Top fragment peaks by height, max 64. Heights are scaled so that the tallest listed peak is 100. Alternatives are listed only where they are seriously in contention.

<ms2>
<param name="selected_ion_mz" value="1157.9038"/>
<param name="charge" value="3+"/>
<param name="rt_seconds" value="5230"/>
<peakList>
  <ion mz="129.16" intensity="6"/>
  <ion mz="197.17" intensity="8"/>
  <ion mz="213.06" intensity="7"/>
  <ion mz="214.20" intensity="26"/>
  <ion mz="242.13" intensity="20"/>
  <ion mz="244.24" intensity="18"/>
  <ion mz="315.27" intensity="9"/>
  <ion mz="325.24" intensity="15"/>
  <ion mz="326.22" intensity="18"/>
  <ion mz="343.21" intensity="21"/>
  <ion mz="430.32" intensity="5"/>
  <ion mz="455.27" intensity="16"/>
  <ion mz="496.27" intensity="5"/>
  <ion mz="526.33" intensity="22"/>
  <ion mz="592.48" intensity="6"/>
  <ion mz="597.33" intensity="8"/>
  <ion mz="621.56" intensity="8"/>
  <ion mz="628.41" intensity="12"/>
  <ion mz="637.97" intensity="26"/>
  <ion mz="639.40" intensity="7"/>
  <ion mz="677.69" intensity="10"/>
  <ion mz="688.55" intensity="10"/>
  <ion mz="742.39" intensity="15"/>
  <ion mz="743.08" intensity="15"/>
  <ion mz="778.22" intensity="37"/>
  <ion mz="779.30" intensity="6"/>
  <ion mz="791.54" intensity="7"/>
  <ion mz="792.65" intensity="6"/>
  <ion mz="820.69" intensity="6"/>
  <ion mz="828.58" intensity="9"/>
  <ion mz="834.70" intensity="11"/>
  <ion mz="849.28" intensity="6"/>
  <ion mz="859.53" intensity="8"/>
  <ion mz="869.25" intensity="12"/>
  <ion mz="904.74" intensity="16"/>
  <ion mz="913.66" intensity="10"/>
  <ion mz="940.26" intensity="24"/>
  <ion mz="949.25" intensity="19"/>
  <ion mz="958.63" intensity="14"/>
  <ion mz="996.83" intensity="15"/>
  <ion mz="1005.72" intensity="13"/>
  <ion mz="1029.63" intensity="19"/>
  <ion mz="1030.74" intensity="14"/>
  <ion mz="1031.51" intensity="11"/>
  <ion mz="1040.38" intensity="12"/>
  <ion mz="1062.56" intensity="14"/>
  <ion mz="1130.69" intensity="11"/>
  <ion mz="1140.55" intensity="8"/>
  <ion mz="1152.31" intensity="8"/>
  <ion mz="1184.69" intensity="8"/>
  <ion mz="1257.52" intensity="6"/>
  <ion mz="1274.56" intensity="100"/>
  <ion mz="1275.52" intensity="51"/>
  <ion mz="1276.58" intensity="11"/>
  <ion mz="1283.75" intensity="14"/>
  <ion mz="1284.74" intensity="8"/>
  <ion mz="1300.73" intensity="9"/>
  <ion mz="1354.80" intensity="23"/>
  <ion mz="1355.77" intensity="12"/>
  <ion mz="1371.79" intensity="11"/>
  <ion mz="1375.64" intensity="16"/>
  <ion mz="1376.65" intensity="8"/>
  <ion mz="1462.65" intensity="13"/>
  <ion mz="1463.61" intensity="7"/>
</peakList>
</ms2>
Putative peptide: QITPPTAELHLVAPDLEALSTPDSCEENNAAPK
Confidence: almost certain, 99%
Not ruled out: none close
Elemental formula: C149H239N39O54S
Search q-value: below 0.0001
Measured neutral mass: 3470.690 Da
Peak annotations: y2 (244.24); y3 (315.27); y10 (1062.56); y12 (1274.56); y12++ (637.97); y13 (1375.64); y13++ (688.55); y14 (1462.65); b2 (242.13); b3 (343.21); b13 (1371.79); b16++ (849.28); b17++ (913.66); b18++ (949.25); b19++ (1005.72); y1-H2O (129.16); y6-NH3 (597.33); y12-NH3 (1257.52); b3-H2O (325.24); b3-NH3 (326.22); b11-NH3 (1184.69); b12-NH3 (1283.75); b13-NH3 (1354.80); b17-H2O++ (904.74); b18-H2O++ (940.26); a2 (214.20); b12 or b25++ (1300.73); precursor-H2O+++ (1152.31); y12 iso1 (1275.52); b12-NH3 iso1 (1284.74); b13-NH3 iso1 (1355.77); y13 iso1 (1376.65); y14 iso1 (1463.61)

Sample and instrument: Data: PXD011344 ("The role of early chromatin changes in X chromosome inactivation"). The sample comes from Mus musculus. Sample conditions: strain: TX1072 female embryonic stem cell line or derived clone; material: embryonic stem cell nuclear extract; extract: anti-FLAG immunoprecipitation, on-bead digest. The enzyme used for digestion was trypsin. Spectra were acquired by HCD fragmentation; the instrument was Orbitrap Fusion. The fragment scans are low resolution (about ±0.5 m/z).